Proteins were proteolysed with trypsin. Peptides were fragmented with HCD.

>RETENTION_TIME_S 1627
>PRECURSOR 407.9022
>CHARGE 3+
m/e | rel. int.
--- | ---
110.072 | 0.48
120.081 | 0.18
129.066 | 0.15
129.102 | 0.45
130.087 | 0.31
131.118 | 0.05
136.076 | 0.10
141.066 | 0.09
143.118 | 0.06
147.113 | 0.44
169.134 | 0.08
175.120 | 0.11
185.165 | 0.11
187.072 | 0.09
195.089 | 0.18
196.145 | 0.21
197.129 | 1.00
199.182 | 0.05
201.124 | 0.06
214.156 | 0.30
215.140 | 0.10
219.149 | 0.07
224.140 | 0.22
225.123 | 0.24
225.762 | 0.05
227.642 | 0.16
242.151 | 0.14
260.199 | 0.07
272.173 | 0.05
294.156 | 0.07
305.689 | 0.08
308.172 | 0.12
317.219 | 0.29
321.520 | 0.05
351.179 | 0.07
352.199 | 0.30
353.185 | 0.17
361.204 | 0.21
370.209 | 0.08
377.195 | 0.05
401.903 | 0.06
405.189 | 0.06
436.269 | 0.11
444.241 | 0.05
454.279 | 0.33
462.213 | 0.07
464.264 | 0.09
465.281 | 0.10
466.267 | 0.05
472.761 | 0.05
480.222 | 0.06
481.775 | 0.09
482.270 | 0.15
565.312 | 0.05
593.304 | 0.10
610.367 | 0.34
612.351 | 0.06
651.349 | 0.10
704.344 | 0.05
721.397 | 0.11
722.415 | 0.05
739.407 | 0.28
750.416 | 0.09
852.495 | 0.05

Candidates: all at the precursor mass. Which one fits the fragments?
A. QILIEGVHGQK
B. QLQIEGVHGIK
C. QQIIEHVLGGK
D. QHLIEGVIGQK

B
Totals of matched b and y ions: 2 for A, 11 for B, 6 for C and 1 for D.

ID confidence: very strong
Interpreted peaks: 147.113 y1, 260.199 y2, 317.219 y3, 454.279 y4, 227.642 y4^2+, 610.367 y6, 305.689 y6^2+, 739.407 y7, 852.495 y8, 242.151 b2, 370.209 b3, 129.102 y1-H2O, 130.087 y1-NH3, 436.269 y4-H2O, 721.397 y7-H2O, 361.204 y7-H2O^2+, 481.775 y9-H2O^2+, 482.270 y9-NH3^2+, 224.140 b2-H2O, 225.123 b2-NH3, 352.199 b3-H2O, 353.185 b3-NH3, 465.281 b4-H2O, 466.267 b4-NH3, 651.349 b6-H2O, 750.416 b7-H2O, 444.241 b8-H2O^2+, 214.156 a2, 401.903 precursor-H2O^3+, 187.072 internal-EG, 195.089 internal-HG, 294.156 internal-GVH, 308.172 internal-HGI, 351.179 internal-GVHG, 110.072 immonium H